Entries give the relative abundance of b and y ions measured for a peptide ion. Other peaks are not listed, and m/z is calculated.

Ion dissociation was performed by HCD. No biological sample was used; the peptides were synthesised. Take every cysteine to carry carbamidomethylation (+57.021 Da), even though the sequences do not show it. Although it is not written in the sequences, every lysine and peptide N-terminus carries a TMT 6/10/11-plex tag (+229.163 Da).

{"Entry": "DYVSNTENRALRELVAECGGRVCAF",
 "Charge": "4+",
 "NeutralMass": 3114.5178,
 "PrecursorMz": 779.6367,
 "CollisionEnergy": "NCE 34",
 "mz": [166.086, 237.123, 345.197, 397.154, 508.260, 550.292, 593.306, 607.329, 631.001, 654.823, 655.337, 664.023, 687.702, 690.341, 693.351, 694.361, 730.717, 746.883, 766.366, 770.048, 784.060, 803.067, 808.404, 812.390, 822.074, 904.451, 909.452, 924.450, 926.397, 995.531, 1038.494, 1055.440, 1126.477, 1225.545, 1338.629, 1467.672],
 "intensity": [534, 178, 602, 164, 534, 164, 205, 410, 178, 233, 137, 246, 233, 82, 999, 410, 643, 192, 506, 82, 150, 164, 329, 110, 178, 301, 82, 712, 698, 96, 329, 534, 684, 178, 123, 110],
 "ann": ["y1", "y2", "b1", "y3", "b2", "b12^3+", "b13^3+", "b3", "b14^3+", "b9^2+", "y17^3+", "b15^3+", "b16^3+", "b10^2+", "y18^3+", "b4", "b17^3+", "b11^2+", "y7", "y20^3+", "b18^3+", "b19^3+", "b5", "y14^2+", "b20^3+", "y16^2+", "b6", "y24^3+", "y8", "b15^2+", "b7", "y9", "y10", "y11", "y12", "y13"]}

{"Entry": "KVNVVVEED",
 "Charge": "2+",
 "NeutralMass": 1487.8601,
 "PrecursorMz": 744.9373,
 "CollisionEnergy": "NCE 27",
 "mz": [134.045, 263.087, 392.130, 450.308, 491.198, 499.842, 549.376, 587.428, 590.267, 613.897, 678.419, 686.497, 800.539, 899.608, 998.676, 1097.745, 1226.787],
 "intensity": [50, 60, 40, 360, 30, 999, 899, 30, 10, 849, 589, 20, 20, 40, 70, 60, 20],
 "ann": ["y1", "y2", "y3", "b4^2+", "y4", "b5^2+", "b6^2+", "b1", "y5", "b7^2+", "b8^2+", "b2", "b3", "b4", "b5", "b6", "b7"]}

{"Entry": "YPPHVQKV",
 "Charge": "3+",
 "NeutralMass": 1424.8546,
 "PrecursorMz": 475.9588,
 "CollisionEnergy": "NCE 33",
 "mz": [362.703, 393.234, 412.237, 420.269, 475.344, 490.286, 517.321, 587.339, 603.403, 702.471, 724.398, 823.466, 839.530, 936.583],
 "intensity": [999, 699, 160, 30, 579, 190, 200, 120, 669, 480, 180, 40, 70, 50],
 "ann": ["b4^2+", "b1", "b5^2+", "y5^2+", "y2", "b2", "y7^2+", "b3", "y3", "y4", "b4", "b5", "y5", "y6"]}

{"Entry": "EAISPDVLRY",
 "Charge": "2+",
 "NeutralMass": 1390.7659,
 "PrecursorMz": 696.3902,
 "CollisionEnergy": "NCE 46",
 "mz": [182.081, 338.182, 359.213, 430.250, 451.266, 543.334, 550.335, 630.366, 727.419, 762.414, 842.446, 849.446, 941.514, 1033.568, 1054.598],
 "intensity": [40, 100, 809, 909, 70, 659, 529, 659, 30, 80, 999, 40, 70, 80, 50],
 "ann": ["y1", "y2", "b1", "b2", "y3", "b3", "y4", "b4", "b5", "y6", "b6", "y7", "b7", "y9", "b8"]}

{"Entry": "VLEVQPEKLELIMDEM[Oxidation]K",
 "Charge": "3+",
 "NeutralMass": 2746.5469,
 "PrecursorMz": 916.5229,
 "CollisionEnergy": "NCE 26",
 "mz": [329.239, 376.276, 442.323, 523.311, 571.365, 652.354, 670.434, 691.426, 747.968, 767.381, 798.492, 812.490, 862.491, 869.032, 898.421, 925.574, 975.538, 991.094, 1011.505, 1024.588, 1039.568, 1048.608, 1089.102, 1113.129, 1124.589, 1153.623, 1186.646, 1210.165, 1253.632, 1366.716],
 "intensity": [270, 170, 150, 130, 280, 420, 210, 250, 350, 220, 340, 589, 310, 579, 350, 819, 589, 310, 220, 110, 250, 999, 300, 270, 170, 180, 90, 440, 110, 50],
 "ann": ["b1", "y1", "b2", "y2", "b3", "y3", "b4", "b8^2+", "b9^2+", "y4", "b5", "b10^2+", "y10^2+", "b11^2+", "y5", "b12^2+", "y12^2+", "b13^2+", "y6", "b7", "y13^2+", "b14^2+", "y14^2+", "b15^2+", "y7", "y15^2+", "b16^2+", "y16^2+", "y8", "y9"]}

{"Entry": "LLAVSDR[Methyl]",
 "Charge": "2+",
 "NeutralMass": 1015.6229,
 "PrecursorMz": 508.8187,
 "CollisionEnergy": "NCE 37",
 "mz": [189.135, 304.162, 343.254, 391.194, 456.338, 490.262, 527.375, 561.299, 626.444, 674.383, 713.476, 828.503],
 "intensity": [999, 30, 310, 30, 170, 40, 280, 100, 110, 150, 40, 140],
 "ann": ["y1", "y2", "b1", "y3", "b2", "y4", "b3", "y5", "b4", "y6", "b5", "b6"]}

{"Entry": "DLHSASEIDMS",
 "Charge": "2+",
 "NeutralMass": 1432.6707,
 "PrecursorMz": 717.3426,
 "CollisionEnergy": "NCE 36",
 "mz": [237.090, 345.197, 377.208, 420.724, 458.281, 485.246, 541.788, 595.340, 599.301, 682.372, 753.409, 840.441, 969.484, 1197.595],
 "intensity": [90, 140, 360, 480, 180, 829, 130, 310, 999, 200, 160, 80, 150, 80],
 "ann": ["y2", "b1", "b5^2+", "b6^2+", "b2", "b7^2+", "b8^2+", "b3", "b9^2+", "b4", "b5", "b6", "b7", "b9"]}

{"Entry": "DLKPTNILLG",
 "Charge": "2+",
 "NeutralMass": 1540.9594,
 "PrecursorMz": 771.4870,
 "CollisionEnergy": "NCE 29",
 "mz": [189.123, 345.197, 458.281, 507.323, 564.345, 620.887, 677.429, 727.435, 733.971, 815.539, 1197.777],
 "intensity": [20, 60, 20, 30, 270, 599, 999, 20, 509, 40, 10],
 "ann": ["y2", "b1", "b2", "b5^2+", "b6^2+", "b7^2+", "b8^2+", "y7", "b9^2+", "b3", "y9"]}

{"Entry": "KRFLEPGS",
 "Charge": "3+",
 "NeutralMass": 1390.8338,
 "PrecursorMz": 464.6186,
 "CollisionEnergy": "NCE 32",
 "mz": [106.050, 163.071, 260.124, 294.218, 445.802, 502.344, 566.866, 615.392, 643.903],
 "intensity": [160, 30, 480, 20, 70, 130, 999, 50, 320],
 "ann": ["y1", "y2", "y3", "b1^2+", "b3^2+", "b4^2+", "b5^2+", "b6^2+", "b7^2+"]}

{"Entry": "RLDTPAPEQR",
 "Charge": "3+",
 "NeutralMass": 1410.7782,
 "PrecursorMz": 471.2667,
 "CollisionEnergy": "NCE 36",
 "mz": [175.119, 193.639, 265.140, 303.178, 307.695, 358.219, 386.271, 406.745, 432.220, 442.264, 490.790, 529.273, 555.311, 600.310, 614.382, 619.341, 697.363, 715.430, 798.410, 883.520],
 "intensity": [130, 50, 60, 240, 999, 80, 20, 40, 20, 170, 30, 270, 130, 70, 40, 30, 220, 10, 180, 40],
 "ann": ["y1", "b1^2+", "y4^2+", "y2", "b3^2+", "b4^2+", "b1", "b5^2+", "y3", "b6^2+", "b7^2+", "y4", "b8^2+", "y5", "b3", "b9^2+", "y6", "b4", "y7", "b6"]}

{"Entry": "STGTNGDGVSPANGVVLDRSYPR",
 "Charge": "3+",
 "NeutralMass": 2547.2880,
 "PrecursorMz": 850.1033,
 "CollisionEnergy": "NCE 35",
 "mz": [175.119, 272.172, 317.202, 339.688, 418.250, 522.267, 576.319, 581.322, 678.368, 690.362, 722.389, 747.383, 765.905, 843.950, 862.410, 901.463, 919.432, 1018.500, 1066.030, 1105.532, 1116.554, 1187.595],
 "intensity": [118, 118, 118, 705, 59, 176, 59, 118, 176, 118, 235, 118, 118, 999, 588, 59, 353, 235, 118, 294, 176, 118],
 "ann": ["y1", "y2", "b1", "y5^2+", "b2", "y4", "b4", "y10^2+", "y5", "b5", "y13^2+", "b6", "y14^2+", "y16^2+", "b7", "y17^2+", "b8", "b9", "y21^2+", "b10", "y22^2+", "b22^2+"]}